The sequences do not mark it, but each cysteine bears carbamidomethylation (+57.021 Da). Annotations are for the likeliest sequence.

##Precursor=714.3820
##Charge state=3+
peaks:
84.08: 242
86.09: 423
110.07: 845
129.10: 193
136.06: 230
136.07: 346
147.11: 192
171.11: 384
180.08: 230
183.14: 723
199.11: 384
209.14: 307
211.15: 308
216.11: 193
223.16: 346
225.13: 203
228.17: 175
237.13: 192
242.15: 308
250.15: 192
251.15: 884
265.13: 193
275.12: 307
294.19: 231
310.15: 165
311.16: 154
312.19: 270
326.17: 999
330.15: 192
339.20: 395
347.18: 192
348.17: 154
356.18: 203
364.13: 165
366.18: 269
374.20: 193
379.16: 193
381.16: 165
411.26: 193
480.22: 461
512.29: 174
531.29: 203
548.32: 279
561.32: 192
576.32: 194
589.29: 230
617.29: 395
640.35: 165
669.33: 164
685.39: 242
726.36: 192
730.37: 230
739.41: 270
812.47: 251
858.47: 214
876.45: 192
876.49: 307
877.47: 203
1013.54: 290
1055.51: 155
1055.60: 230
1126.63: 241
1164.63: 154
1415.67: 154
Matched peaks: 147.11 y1+ | 512.29 y4+ | 640.35 y5+ | 739.41 y6+ | 876.49 y7+ | 1013.54 y8+ | 1126.63 y9+ | 199.11 b2+ | 312.19 b3+ | 129.10 y1-H2O+ | 858.47 y7-H2O+ | 294.19 b3-H2O+ | 171.11 a2+ | 86.09 immonium L/I | 136.07 immonium Y
Sequence: TPLQSYPLDIHHVQDHLK
How sure: fairly confident
Modifications: none; Chemical formula: C97H149N27O28; Theoretical neutral mass: 2140.1065 Da; Error: +8.2 ppm; Intensity explained: 23%; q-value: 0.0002

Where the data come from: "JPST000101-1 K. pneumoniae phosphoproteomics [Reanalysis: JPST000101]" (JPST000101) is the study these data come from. The sample derives from Klebsiella pneumoniae. Phosphoproteomics of bacteria using a phosphopeptide enrichment protocol designed to identify over 1000 phosphopeptides from a single bacterial sample, used to define serine/threonine phosphorylation motifs. Sample details: extract: phosphopeptide enrichment. Protein cleavage by trypsin. Instrument for these spectra: TripleTOF 5600.